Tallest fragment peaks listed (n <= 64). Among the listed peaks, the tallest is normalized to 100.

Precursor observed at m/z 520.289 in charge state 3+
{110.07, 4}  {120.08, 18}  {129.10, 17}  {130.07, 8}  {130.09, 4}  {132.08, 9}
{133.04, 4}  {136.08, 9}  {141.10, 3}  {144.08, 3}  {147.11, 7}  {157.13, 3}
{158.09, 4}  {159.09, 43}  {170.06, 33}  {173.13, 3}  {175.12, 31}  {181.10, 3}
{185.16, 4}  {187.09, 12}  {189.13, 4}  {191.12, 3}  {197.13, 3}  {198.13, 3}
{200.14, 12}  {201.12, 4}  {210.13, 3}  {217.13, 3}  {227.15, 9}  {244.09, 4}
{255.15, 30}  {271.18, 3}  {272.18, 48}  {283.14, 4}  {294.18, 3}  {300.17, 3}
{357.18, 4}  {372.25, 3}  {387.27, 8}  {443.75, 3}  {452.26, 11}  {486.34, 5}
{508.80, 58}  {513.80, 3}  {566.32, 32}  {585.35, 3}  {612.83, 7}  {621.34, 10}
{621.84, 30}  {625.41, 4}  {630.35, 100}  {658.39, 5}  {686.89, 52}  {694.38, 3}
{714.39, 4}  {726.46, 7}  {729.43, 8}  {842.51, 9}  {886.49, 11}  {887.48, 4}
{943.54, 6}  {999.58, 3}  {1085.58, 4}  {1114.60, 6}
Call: WIQDLC(cam)TRVVLR
Reliability: secure
Modified residues: carbamidomethylation on C6
Chemical formula: C69H115N21O18S
Order not shown by the fragments: T7-R8, V10-L11
Fragment annotation: {"133.04": "imm C(cam)", "158.09": "y1-NH3", "159.09": "imm W", "175.12": "y1", "244.09": "int QD", "271.18": "y2-NH3", "272.18": "a2", "300.17": "b2", "357.18": "int IQD", "372.25": "y6++", "387.27": "y3", "443.75": "y7-NH3++", "452.26": "y7++", "486.34": "y4", "508.80": "y8++", "566.32": "y9++", "621.34": "y10-H2O++", "621.84": "y10-NH3++", "625.41": "y5-NH3", "630.35": "y10++", "686.89": "y11++", "726.46": "y6-NH3", "886.49": "y7-NH3", "999.58": "y8-NH3", "1114.60": "y9-NH3"}

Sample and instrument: The sample: run type: standard. Tandem mass spectra were obtained by HCD. The peptides are synthetic standards.